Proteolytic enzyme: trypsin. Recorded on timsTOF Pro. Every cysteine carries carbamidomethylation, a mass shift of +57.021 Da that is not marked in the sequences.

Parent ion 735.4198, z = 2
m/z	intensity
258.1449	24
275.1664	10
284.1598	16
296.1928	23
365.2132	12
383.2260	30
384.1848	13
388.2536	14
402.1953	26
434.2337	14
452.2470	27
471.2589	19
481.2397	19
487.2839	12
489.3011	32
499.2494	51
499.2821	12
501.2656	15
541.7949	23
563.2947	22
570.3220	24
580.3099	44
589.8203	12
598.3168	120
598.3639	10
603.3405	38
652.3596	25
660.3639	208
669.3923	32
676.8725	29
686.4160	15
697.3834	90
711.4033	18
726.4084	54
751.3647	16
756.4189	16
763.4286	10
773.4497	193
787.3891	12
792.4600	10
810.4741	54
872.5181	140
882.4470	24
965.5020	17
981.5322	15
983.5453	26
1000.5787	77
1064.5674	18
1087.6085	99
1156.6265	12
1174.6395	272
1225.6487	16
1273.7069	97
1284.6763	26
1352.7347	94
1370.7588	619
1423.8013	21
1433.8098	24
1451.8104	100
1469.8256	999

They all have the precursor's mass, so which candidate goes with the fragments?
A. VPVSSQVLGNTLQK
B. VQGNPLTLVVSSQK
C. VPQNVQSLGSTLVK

A
Matching b and y ions: 18 for A, 2 for B and 2 for C.

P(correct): 99%
Fragment matches:
258.14 y2-NH3
275.17 y2
284.16 internal PVS
296.19 b3
365.21 b4-H2O
383.23 b4
388.25 y3
402.20 internal VSSQ
452.25 b5-H2O
489.30 y4
499.25 internal PVSSQ
570.32 a6
580.31 b6-H2O
598.32 b6
603.34 y5
660.36 y6
669.39 a7
676.87 y13-H2O^2
697.38 b7
726.41 p-H2O^2
756.42 y7-NH3
773.45 y7
792.46 b8-H2O
810.47 b8
872.52 y8
981.53 b10
983.55 y9-NH3
1000.58 y9
1064.57 b11-H2O
1087.61 y10
1156.63 y11-H2O
1174.64 y11
1273.71 y12
1352.73 y13-H2O
1370.76 y13
1469.83 p